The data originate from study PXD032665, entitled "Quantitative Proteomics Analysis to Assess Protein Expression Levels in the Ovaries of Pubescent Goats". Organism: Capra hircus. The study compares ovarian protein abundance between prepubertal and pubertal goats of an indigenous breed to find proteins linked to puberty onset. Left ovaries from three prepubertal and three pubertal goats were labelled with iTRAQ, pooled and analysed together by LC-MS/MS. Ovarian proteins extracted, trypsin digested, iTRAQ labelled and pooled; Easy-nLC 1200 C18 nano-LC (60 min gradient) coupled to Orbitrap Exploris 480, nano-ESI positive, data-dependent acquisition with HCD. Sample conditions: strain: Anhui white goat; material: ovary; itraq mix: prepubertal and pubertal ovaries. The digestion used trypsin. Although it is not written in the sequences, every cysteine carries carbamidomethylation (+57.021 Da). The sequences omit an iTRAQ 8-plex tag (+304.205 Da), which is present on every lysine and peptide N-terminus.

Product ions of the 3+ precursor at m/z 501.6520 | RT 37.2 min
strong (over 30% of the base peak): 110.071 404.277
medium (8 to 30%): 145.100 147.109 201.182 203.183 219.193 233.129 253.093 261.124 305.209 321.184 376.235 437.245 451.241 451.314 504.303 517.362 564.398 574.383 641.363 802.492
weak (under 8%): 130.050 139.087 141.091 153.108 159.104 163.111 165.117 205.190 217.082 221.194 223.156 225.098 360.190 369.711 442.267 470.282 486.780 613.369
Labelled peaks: 451.31 [y1+ +K] | 564.40 [y2+ +I] | 404.28 [b1+ +V] | 517.36 [b2+ +I] | 574.38 [b3+ +G] | 802.49 [b5+ +ID] | 470.28 [b6++ +H] | 225.10 [int. DH-CO] | 253.09 [int. DH] | 110.07 [imm. H] | 305.21 [cleaved tag]
Sequence: VIGIDHIK (confidence 99%)
Mods: only the fixed ones | Error: -6.6 ppm | Explained intensity: 51% | Bonds covered: 6 of 7 | Protein: Protein-L-isoaspartate O-methyltransferase (PCMT1, A0A452G457) | Location: 164-171 | Taxon: Capra hircus | Measured neutral mass: 1501.934 Da | Stretches of unproven order: I4-D5